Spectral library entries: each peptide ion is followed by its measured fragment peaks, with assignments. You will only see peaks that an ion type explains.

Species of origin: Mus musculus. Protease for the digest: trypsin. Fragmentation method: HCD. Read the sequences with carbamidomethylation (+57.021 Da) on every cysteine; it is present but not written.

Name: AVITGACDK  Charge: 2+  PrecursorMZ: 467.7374
mass=129.102, height=24 <y1-H2O>; mass=143.118, height=90 <a2>; mass=171.113, height=32 <b2>;
mass=422.171, height=30 <y3>; mass=550.229, height=58 <y5>; mass=651.280, height=100 <y6>;
mass=764.359, height=47 <y7>
Certainty: firm, 99%

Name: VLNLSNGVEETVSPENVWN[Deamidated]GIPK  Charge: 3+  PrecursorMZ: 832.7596
mass=129.102, height=12 <y1-H2O>; mass=147.113, height=9 <y1>; mass=157.097, height=9 <int. GV>;
mass=185.093, height=10 <int. SP>; mass=185.165, height=30 <a2>; mass=199.108, height=12 <int. PE-CO>;
mass=200.139, height=11 <int. LN-CO>; mass=213.159, height=28 <b2>; mass=226.155, height=9 <y2-H2O>;
mass=227.103, height=14 <int. PE>; mass=228.134, height=14 <int. LN>; mass=244.166, height=100 <y2>;
mass=259.094, height=10 <int. EE>; mass=327.204, height=31 <b3>; mass=341.145, height=28 <int. PEN>;
mass=414.277, height=31 <y4>; mass=428.179, height=11 <int. SPEN>; mass=440.214, height=17 <int. PENV>;
mass=529.301, height=44 <y5>; mass=577.797, height=27 <y10 2+>; mass=626.292, height=9 <int. PENVW>;
mass=681.366, height=11 <b7-NH3>; mass=715.380, height=57 <y6>; mass=780.429, height=25 <b8-NH3>;
mass=797.456, height=15 <b8>; mass=814.458, height=13 <y7>; mass=926.490, height=12 <b9>;
mass=928.486, height=41 <y8>; mass=1055.547, height=11 <b10>; mass=1057.536, height=19 <y9>;
mass=1138.572, height=26 <b11-H2O>; mass=1139.561, height=16 <b11-NH3>; mass=1154.588, height=67 <y10>;
mass=1156.597, height=15 <b11>; mass=1241.611, height=58 <y11>
Certainty: firm, 99%

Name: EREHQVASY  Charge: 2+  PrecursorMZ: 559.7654
mass=136.075, height=9 <imm(Y)>; mass=182.082, height=21 <y1>; mass=269.113, height=26 <y2>;
mass=331.654, height=10 <b5-H2O 2+>; mass=340.660, height=100 <b5 2+>; mass=390.194, height=33 <b6 2+>;
mass=425.714, height=19 <b7 2+>; mass=552.250, height=45 <b4>; mass=680.310, height=37 <b5>;
mass=779.378, height=13 <b6>; mass=850.418, height=19 <b7>
Certainty: firm, 99%